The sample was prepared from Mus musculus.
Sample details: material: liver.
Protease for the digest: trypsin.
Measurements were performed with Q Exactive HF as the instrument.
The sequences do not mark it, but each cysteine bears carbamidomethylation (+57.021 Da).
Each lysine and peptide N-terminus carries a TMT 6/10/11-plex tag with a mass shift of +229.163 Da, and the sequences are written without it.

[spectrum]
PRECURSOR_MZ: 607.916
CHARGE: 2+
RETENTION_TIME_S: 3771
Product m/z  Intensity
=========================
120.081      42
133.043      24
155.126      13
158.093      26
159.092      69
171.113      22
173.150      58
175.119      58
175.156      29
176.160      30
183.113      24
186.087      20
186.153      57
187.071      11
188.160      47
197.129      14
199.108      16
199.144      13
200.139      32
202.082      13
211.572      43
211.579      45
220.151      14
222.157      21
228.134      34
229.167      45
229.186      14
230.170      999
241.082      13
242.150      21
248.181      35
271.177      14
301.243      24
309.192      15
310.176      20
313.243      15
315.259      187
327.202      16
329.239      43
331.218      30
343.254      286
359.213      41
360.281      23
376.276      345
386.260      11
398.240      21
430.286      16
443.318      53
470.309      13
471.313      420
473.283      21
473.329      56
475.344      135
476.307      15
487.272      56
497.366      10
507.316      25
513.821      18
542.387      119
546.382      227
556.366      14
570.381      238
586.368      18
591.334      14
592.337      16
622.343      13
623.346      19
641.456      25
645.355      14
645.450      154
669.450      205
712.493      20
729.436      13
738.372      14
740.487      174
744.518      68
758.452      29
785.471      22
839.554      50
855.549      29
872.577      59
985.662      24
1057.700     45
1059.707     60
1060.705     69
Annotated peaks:
230.170: whole tag
471.313: b2
376.276: y1
343.254: b1
570.381: b3
546.382: y3
669.450: b4
315.259: a1
740.487: b5
645.450: y4
475.344: y2
542.387: a3
744.518: y5
872.577: y6
443.318: a2
839.554: b6
228.134: int. QV
200.139: int. QV-CO
855.549: y6-NH3
641.456: a4
171.113: int. VA
398.240: int. QVVA
712.493: a5
327.202: int. QVV
199.144: int. VV
Peptide: LQVVAVK - 99%
Mods: only the fixed ones; Elemental formula: C51[13C]8H105N11[15N]2O13; Backbone bonds with an ion: 6 of 6; Protein match: 60 kDa heat shock protein, mitochondrial (Hspd1, P63038); Protein's organism: Mus musculus; Cleavage: one end was not made by the enzyme; Order not shown by the fragments: none